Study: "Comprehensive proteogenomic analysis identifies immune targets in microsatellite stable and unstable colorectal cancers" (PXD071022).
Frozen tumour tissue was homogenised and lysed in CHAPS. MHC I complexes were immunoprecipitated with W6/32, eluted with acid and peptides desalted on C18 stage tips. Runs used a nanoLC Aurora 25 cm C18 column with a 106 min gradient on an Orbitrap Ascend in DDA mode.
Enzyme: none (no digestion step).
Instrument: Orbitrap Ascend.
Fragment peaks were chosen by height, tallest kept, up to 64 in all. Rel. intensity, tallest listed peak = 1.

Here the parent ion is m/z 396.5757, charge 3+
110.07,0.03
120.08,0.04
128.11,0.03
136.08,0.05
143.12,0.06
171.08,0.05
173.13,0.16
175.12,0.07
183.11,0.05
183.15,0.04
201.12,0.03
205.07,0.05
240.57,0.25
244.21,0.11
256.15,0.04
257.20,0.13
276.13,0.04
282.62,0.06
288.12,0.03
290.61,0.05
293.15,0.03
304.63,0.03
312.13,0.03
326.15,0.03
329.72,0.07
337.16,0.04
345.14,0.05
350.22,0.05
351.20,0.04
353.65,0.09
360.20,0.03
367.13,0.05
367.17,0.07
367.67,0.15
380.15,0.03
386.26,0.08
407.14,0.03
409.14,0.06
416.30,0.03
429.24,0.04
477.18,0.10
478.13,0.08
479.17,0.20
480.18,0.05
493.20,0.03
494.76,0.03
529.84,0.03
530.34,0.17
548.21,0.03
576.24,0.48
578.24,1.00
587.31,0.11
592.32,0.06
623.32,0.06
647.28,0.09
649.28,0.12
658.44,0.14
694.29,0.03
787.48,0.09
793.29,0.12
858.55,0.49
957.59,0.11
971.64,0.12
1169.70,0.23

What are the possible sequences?
ESISLKNLKR
Confidence in the match: very high, 99%
Close rivals: nothing close

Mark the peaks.
175.12 (y1); 329.72 (y5++); 386.26 (y6++); 416.30 (y3); 529.84 (y9++); 530.34 (y4); 658.44 (y5); 858.55 (y7); 971.64 (y8)